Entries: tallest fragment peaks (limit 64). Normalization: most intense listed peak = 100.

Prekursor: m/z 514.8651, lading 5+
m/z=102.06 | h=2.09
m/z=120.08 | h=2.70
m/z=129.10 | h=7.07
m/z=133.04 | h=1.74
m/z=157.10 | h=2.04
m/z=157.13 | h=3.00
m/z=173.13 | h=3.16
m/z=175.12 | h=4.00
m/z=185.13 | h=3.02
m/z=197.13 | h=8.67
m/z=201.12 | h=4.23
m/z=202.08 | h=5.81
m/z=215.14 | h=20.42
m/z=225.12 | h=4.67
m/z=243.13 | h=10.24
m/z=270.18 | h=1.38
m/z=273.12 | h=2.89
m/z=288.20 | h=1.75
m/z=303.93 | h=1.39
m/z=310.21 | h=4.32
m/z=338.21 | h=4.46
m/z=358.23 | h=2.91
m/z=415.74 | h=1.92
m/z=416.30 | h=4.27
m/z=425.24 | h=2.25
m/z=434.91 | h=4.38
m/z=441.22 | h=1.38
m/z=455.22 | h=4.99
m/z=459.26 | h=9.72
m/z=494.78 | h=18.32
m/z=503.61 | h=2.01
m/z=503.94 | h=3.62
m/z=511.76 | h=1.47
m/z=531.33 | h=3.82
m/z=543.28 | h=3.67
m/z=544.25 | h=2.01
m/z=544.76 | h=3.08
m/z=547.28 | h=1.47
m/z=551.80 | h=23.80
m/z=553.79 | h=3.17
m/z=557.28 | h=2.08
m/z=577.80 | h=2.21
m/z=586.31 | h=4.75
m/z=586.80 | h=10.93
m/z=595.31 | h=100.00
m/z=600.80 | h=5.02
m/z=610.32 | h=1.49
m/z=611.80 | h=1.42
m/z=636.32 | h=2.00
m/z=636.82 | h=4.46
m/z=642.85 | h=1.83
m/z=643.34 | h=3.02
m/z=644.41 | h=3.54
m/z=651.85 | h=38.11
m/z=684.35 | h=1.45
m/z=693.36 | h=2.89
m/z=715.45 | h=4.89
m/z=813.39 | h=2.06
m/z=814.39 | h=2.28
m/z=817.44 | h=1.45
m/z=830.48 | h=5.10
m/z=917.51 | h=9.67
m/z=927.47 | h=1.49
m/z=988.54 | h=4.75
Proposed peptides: {"HRLVNEC(+57.02)LAEELPHIHAFEQK": "fairly high, 90%"}
Elemental formula: C113H176N34O33S | Mass error: +1.2 ppm | Bonds covered: 6 of 20 | Source protein: BolA-like protein 2 (Bola2, Q8BGS2) | Residues: 53-73 | Protein's organism: Mus musculus | Precursor neutral mass: 2569.289 Da | Residues whose order the peaks leave open: H1-C7, P13-K21
Assignments:
m/z=102.06 | h=2.09 | annotation=imm. E
m/z=120.08 | h=2.70 | annotation=imm. F
m/z=129.10 | h=7.07 | annotation=y1-H2O+
m/z=133.04 | h=1.74 | annotation=imm. C(cam)
m/z=157.10 | h=2.04 | annotation=n/a
m/z=157.13 | h=3.00 | annotation=n/a
m/z=173.13 | h=3.16 | annotation=n/a
m/z=175.12 | h=4.00 | annotation=n/a
m/z=185.13 | h=3.02 | annotation=n/a
m/z=197.13 | h=8.67 | annotation=n/a
m/z=201.12 | h=4.23 | annotation=n/a
m/z=202.08 | h=5.81 | annotation=n/a
m/z=215.14 | h=20.42 | annotation=n/a
m/z=225.12 | h=4.67 | annotation=n/a
m/z=243.13 | h=10.24 | annotation=n/a
m/z=270.18 | h=1.38 | annotation=n/a
m/z=273.12 | h=2.89 | annotation=n/a
m/z=288.20 | h=1.75 | annotation=n/a
m/z=303.93 | h=1.39 | annotation=n/a
m/z=310.21 | h=4.32 | annotation=n/a
m/z=338.21 | h=4.46 | annotation=n/a
m/z=358.23 | h=2.91 | annotation=n/a
m/z=415.74 | h=1.92 | annotation=n/a
m/z=416.30 | h=4.27 | annotation=n/a
m/z=425.24 | h=2.25 | annotation=n/a
m/z=434.91 | h=4.38 | annotation=n/a
m/z=441.22 | h=1.38 | annotation=n/a
m/z=455.22 | h=4.99 | annotation=b7++
m/z=459.26 | h=9.72 | annotation=n/a
m/z=494.78 | h=18.32 | annotation=n/a
m/z=503.61 | h=2.01 | annotation=n/a
m/z=503.94 | h=3.62 | annotation=n/a
m/z=511.76 | h=1.47 | annotation=b8++
m/z=531.33 | h=3.82 | annotation=n/a
m/z=543.28 | h=3.67 | annotation=n/a
m/z=544.25 | h=2.01 | annotation=n/a
m/z=544.76 | h=3.08 | annotation=n/a
m/z=547.28 | h=1.47 | annotation=b9++
m/z=551.80 | h=23.80 | annotation=n/a
m/z=553.79 | h=3.17 | annotation=y9++
m/z=557.28 | h=2.08 | annotation=n/a
m/z=577.80 | h=2.21 | annotation=n/a
m/z=586.31 | h=4.75 | annotation=n/a
m/z=586.80 | h=10.93 | annotation=n/a
m/z=595.31 | h=100.00 | annotation=n/a
m/z=600.80 | h=5.02 | annotation=n/a
m/z=610.32 | h=1.49 | annotation=y10++
m/z=611.80 | h=1.42 | annotation=b10++
m/z=636.32 | h=2.00 | annotation=n/a
m/z=636.82 | h=4.46 | annotation=n/a
m/z=642.85 | h=1.83 | annotation=n/a
m/z=643.34 | h=3.02 | annotation=n/a
m/z=644.41 | h=3.54 | annotation=n/a
m/z=651.85 | h=38.11 | annotation=n/a
m/z=684.35 | h=1.45 | annotation=n/a
m/z=693.36 | h=2.89 | annotation=n/a
m/z=715.45 | h=4.89 | annotation=n/a
m/z=813.39 | h=2.06 | annotation=n/a
m/z=814.39 | h=2.28 | annotation=n/a
m/z=817.44 | h=1.45 | annotation=n/a
m/z=830.48 | h=5.10 | annotation=n/a
m/z=917.51 | h=9.67 | annotation=n/a
m/z=927.47 | h=1.49 | annotation=n/a
m/z=988.54 | h=4.75 | annotation=n/a

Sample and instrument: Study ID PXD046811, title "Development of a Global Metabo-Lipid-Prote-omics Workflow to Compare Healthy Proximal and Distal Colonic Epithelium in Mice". The sample was sourced from Mus musculus. Conditions of this sample: genotype: wild type; health: healthy. The digest was prepared with trypsin. MS/MS on Q Exactive HF-X, fragmentation by HCD.